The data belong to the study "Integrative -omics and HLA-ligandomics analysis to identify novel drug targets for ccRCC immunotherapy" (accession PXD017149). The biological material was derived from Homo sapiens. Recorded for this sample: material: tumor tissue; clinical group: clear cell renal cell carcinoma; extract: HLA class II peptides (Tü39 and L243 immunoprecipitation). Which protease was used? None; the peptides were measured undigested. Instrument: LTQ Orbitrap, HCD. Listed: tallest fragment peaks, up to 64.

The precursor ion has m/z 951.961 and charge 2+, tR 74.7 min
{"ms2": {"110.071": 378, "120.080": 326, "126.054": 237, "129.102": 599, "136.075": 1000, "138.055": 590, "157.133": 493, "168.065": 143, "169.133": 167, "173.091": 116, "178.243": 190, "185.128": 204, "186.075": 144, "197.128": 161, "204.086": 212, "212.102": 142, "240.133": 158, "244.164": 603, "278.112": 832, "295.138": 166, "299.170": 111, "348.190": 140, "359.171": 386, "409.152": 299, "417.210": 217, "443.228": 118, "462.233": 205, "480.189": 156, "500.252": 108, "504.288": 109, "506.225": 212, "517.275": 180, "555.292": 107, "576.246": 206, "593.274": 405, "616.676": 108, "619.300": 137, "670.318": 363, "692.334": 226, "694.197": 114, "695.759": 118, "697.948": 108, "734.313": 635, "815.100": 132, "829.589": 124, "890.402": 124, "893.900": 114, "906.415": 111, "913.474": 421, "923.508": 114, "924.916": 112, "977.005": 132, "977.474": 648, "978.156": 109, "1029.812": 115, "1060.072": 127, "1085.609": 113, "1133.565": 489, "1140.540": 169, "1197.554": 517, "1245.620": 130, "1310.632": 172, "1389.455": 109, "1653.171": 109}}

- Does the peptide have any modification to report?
  Yes; oxidation on M13.

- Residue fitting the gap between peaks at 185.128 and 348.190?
  Gap 163.062: tyrosine (Y), residue mass 163.063.

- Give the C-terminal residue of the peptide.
  Lysine, written K.

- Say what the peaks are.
  136.075 [imm. Y] | 977.474 [y8] | 734.313 [int. PNFIM(ox)D] | 244.164 [y2] | 129.102 [y1-H2O] | 1197.554 [y10] | 157.133 [a2] | 1133.565 [y10-CH4SO] | 913.474 [y8-CH4SO] | 593.274 [b5] | 359.171 [int. NMI] | 120.080 [imm. F] | 409.152 [int. YNM] | 506.225 [y4] | 576.246 [b5-NH3] | 462.233 [b4] | 185.128 [b2] | 1310.632 [y11] | 1140.540 [y9] | 348.190 [b3]

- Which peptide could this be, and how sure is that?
  AIYNMIGYPNFIM(ox)DPK (0.99)

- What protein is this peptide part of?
  Endothelin-converting enzyme 1 (ECE1, P42892), residues 499 to 514.

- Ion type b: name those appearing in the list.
  b2, b3, b4 and b5.

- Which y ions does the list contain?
  y2, y4, y8, y9, y10 and y11.